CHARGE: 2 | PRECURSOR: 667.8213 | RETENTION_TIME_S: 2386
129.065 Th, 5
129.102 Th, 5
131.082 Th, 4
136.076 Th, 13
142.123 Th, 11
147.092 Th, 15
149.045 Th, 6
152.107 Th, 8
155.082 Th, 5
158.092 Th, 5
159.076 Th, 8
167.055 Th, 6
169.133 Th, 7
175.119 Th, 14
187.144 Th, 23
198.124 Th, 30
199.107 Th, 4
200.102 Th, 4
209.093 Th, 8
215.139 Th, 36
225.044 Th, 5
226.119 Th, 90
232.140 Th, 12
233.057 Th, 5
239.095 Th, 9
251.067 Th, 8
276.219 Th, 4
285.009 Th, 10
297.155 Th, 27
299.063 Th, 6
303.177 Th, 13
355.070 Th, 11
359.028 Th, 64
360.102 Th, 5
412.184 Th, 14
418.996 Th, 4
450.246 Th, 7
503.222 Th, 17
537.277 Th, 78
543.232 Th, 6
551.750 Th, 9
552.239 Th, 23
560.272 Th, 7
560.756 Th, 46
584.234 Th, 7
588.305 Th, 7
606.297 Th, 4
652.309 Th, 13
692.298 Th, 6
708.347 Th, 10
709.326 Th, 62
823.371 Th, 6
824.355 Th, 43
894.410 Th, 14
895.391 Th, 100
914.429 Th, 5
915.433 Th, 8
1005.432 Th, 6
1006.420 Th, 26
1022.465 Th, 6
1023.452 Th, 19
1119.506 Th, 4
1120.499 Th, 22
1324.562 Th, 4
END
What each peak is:
  175.119 y1
  232.140 y2
  303.177 y3
  450.246 y4
  537.277 y5
  652.309 y6
  709.326 y7
  824.355 y8
  895.391 y9
  1023.452 y10
  1120.499 y11
  560.756 y11²⁺
  215.139 b2
  158.092 y1-NH3
  692.298 y7-NH3
  1005.432 y10-H2O
  1006.420 y10-NH3
  503.222 y10-H2O²⁺
  551.750 y11-H2O²⁺
  552.239 y11-NH3²⁺
  187.144 a2
  129.065 internal-AG
  198.124 internal-PQ-CO
  199.107 internal-TP
  200.102 internal-QA
  226.119 internal-PQ
  297.155 internal-PQA
  412.184 internal-PQAD
  584.234 internal-PQADGN[Deamidated]
Putative peptide: LTPQADGN[Deamidated]SFAGR, 99%
Mods: deamidation on N8
Elemental formula: C56H87N17O21
Precursor mass error: +1.4 ppm
Backbone bonds with an ion: 11 of 12
From protein: Cell envelope biogenesis protein OmpA (GCM10007049_12110, A0A918UMP6)
Location: 147-159
Organism: Echinicola pacifica
Order not fixed by the main ion series: L1-T2

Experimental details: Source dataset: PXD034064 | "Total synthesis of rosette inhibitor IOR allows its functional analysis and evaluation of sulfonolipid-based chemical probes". The proteins underwent trypsin digestion.